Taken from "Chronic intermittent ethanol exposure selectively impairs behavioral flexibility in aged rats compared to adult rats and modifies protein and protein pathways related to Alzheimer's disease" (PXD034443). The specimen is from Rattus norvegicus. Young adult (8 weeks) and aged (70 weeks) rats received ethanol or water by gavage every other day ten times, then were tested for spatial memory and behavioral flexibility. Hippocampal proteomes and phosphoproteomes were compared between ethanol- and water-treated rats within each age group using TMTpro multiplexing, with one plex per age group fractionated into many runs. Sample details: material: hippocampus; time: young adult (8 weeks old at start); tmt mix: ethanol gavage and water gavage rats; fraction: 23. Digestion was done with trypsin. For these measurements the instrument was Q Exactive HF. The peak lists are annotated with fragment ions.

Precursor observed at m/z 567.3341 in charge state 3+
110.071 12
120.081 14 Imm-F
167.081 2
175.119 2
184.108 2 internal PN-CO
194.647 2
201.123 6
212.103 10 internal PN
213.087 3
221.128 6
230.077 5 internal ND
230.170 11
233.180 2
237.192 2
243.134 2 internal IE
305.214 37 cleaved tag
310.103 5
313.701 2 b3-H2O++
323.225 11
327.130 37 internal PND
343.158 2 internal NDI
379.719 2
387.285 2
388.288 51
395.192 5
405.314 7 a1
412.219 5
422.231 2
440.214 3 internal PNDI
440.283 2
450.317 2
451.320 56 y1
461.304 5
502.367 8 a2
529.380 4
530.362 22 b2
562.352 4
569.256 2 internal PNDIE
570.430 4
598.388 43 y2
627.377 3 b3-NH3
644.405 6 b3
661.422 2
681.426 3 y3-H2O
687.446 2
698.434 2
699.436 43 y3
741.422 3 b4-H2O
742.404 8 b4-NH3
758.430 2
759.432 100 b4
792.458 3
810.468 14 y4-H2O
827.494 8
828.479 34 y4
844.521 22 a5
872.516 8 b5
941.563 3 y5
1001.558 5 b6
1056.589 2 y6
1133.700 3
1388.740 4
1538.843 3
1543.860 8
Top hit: K[TMTpro]PNDIETFK[TMTpro]
Posterior probability: 0.95
Alternatives: nothing close
PTMs: a TMTpro tag on K1 and a TMTpro tag on K9
Molecular formula: C65[13C]14H128N14[15N]4O22
Calculated monoisotopic mass: 1698.9802 Da
Mass error: +0.2 ppm
Backbone bonds with an ion: 7 of 8
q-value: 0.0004
From protein: Leucine-rich glioma-inactivated protein 1 (Lgi1, Q8K4Y5)
Species: Rattus norvegicus
Neutral mass: 1698.980 Da
Residues whose order the peaks leave open: K1-P2